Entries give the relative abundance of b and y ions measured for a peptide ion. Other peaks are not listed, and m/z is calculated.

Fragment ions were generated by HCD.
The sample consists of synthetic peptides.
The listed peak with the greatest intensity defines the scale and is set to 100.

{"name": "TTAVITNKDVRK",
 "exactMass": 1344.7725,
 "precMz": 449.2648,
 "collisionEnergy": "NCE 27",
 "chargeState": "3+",
 "mz_array": [147.113, 203.103, 274.140, 303.214, 373.208, 380.227, 402.282, 430.751, 487.293, 517.309, 536.827, 572.346, 600.341, 622.870, 645.404, 759.447, 860.495, 973.579],
 "intensity_array": [3, 30, 2, 1, 2, 2, 24, 14, 31, 8, 27, 100, 1, 24, 4, 5, 13, 5],
 "annotation": ["y1+", "b2+", "b3+", "y2+", "b4+", "y6++", "y3+", "y7++", "y8++", "y4+", "y9++", "y10++", "b11++", "y11++", "y5+", "y6+", "y7+", "y8+"]}

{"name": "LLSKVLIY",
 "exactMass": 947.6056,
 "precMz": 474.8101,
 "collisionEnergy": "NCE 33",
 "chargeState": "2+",
 "mz_array": [182.081, 227.175, 295.165, 314.207, 408.249, 442.302, 541.371, 635.413, 654.455, 722.445, 767.539, 835.529],
 "intensity_array": [87, 40, 16, 3, 2, 15, 100, 3, 82, 37, 15, 8],
 "annotation": ["y1+", "b2+", "y2+", "b3+", "y3+", "b4+", "b5+", "y5+", "b6+", "y6+", "b7+", "y7+"]}

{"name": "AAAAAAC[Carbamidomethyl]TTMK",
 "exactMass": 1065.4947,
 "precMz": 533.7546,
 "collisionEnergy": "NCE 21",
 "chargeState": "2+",
 "mz_array": [143.081, 147.113, 214.119, 278.153, 285.156, 356.193, 379.201, 391.680, 427.230, 462.717, 480.249, 498.236, 587.261, 640.279, 688.308, 711.316, 782.354, 789.356, 853.391, 920.396, 924.428, 995.465],
 "intensity_array": [38, 4, 55, 4, 54, 38, 4, 9, 10, 53, 7, 8, 3, 29, 1, 80, 100, 1, 54, 2, 40, 2],
 "annotation": ["b2+", "y1+", "b3+", "y2+", "b4+", "b5+", "y3+", "y7++", "b6+", "y9++", "y4+", "y10++", "b7+", "y5+", "b8+", "y6+", "y7+", "b9+", "y8+", "b10+", "y9+", "y10+"]}